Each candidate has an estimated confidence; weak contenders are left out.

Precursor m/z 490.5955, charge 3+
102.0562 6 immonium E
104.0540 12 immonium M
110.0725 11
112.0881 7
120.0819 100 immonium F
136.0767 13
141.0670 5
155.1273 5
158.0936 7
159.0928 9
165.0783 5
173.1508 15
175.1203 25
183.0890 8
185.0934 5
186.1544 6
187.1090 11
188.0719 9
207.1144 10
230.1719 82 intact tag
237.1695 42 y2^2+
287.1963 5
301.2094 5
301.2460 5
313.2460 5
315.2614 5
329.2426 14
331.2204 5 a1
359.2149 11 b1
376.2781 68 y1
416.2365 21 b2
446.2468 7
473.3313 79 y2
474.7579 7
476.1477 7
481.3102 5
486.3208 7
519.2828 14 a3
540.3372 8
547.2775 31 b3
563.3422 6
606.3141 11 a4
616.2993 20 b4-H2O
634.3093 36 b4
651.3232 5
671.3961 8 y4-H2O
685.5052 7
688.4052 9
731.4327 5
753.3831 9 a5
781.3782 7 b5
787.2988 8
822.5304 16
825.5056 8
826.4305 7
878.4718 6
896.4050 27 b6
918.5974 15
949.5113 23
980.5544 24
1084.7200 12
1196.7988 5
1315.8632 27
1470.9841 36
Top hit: (+229.16)-EGMSFDTPK(+229.16), probability 99%
PTMs: a TMT 6/10/11-plex tag on the N-terminus and a TMT 6/10/11-plex tag on K9
Theoretical neutral mass: 1468.7638 Da
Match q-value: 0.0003
Protein match: ABC transporter permease (H16_A2257, Q0K9G7)
Location: 336-344
Observed mass: 1468.765 Da
Termini: one end was not made by the enzyme

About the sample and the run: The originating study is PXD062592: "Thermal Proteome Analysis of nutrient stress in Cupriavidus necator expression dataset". The biological source of the sample is Cupriavidus necator H16. Protease used: trypsin. MS/MS acquired on Q Exactive. Fragment peaks have been charge-reduced to 1+ wherever their charge could be determined.